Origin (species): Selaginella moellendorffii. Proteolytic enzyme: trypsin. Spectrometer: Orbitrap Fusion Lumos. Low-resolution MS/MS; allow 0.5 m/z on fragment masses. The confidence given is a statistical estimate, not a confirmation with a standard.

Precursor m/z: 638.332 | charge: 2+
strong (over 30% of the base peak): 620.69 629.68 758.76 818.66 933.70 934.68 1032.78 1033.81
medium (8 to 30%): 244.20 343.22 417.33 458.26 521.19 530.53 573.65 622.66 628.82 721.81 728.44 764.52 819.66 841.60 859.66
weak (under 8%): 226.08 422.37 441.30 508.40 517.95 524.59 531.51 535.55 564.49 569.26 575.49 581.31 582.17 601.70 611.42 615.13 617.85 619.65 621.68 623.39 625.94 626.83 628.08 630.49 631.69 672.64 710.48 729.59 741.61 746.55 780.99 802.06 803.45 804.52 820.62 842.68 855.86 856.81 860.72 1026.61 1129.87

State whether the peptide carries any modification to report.
No, none to report.

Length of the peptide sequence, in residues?
12 residues long.

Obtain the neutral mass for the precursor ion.
Multiplying (m/z − 1.00728) by 2 gives a neutral mass of 1274.649 Da.

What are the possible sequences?
NEVDPSVIAGFK, probability 0.99

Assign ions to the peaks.
b2 at 244.20, b3 at 343.22, y4 at 422.37, b4-17 at 441.30, b4 at 458.26, y5 at 535.55, prec-18^2 at 629.68, y7 at 721.81, b7 at 741.61, y8 at 818.66, y8 M+1 at 819.66, y9 at 933.70, y9 M+1 at 934.68, y10 at 1032.78, y10 M+1 at 1033.81, b11 at 1129.87

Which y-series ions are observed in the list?
y4, y5, y7, y8, y9 and y10.

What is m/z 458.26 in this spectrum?
What appears at m/z 458.26 is b4, namely the first 4 residues (NEVD), charge 1+.